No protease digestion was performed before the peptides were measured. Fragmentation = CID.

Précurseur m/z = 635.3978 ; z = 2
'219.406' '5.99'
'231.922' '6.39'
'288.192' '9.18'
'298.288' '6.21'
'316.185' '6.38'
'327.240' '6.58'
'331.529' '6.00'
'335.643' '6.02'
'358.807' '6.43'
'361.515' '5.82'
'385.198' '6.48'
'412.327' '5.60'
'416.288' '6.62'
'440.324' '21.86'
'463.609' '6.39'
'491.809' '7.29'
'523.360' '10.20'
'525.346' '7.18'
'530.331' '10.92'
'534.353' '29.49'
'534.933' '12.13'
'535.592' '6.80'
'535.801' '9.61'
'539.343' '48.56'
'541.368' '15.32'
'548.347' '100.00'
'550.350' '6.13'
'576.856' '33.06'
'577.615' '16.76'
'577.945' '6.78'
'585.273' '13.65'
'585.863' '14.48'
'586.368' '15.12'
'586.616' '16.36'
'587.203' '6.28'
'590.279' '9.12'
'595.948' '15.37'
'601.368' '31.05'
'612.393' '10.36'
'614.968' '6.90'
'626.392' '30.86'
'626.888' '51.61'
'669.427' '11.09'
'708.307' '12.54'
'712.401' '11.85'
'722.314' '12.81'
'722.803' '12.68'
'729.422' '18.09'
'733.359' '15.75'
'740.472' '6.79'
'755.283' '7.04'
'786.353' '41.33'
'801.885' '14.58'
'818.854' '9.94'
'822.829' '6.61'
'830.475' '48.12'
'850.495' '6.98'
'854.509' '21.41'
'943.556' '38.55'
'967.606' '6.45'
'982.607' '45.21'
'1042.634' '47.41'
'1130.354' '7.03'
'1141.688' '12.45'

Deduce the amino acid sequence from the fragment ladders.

With a charge of 2+, the precursor at m/z 635.3978 amounts to 1268.781 Da as a neutral molecule.

y fragments, read from the C-terminus, starting with one water and one proton (19.018):
y(n) 288.192: +269.174 = a gap that fits L/I + R (order open)
y(n) 416.288: +128.096 = K
y(n) 530.331: +114.043 = N
y(n) 601.368: +71.037 = A
y(n) 729.422: +128.054 = Q
y(n) 830.475: +101.053 = T
y(n) 943.556: +113.081 = L/I
y(n) 1042.634: +99.078 = V
y(n) 1141.688: +99.054 = V
Delta mass, final y ion to intact peptide (MH+): 128.10 = K

For the b series, read from the N-terminus and start from a proton (1.007):
b(n) 327.240: +326.233 = residues not identified by this step
b(n) 440.324: +113.084 = L/I
b(n) 541.368: +101.044 = T
b(n) 669.427: +128.059 = Q
b(n) 740.472: +71.045 = A
b(n) 854.509: +114.037 = N
b(n) 982.607: +128.098 = K
Beyond the last b ion, up to the whole peptide (MH+, less water): 269.17 = a gap that fits L/I + R (order open)

That gives KVVLTQANK[269.174 Da]; these steps do not settle the rest. Read L as L or I.

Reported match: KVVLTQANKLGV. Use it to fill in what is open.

LGV weighs 269.174, for the gap of 269.174.
Peptide mass: 1268.782 Da (calculated).

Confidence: almost certain, 99%
Matched peaks: y3 at 288.192 | b3 at 327.240 | a4 at 412.327 | y4 at 416.288 | b4 at 440.324 | b9 2+ at 491.809 | b5-H2O at 523.360 | y5 at 530.331 | b10-H2O 2+ at 539.343 | b5 at 541.368 | b10 2+ at 548.347 | b11 2+ at 576.856 | y6 at 601.368 | precursor-H2O 2+ at 626.392 | precursor-NH3 2+ at 626.888 | b6 at 669.427 | y7-NH3 at 712.401 | y7 at 729.422 | b7 at 740.472 | y8 at 830.475 | b8 at 854.509 | y9 at 943.556 | b9 at 982.607 | y10 at 1042.634 | y11 at 1141.688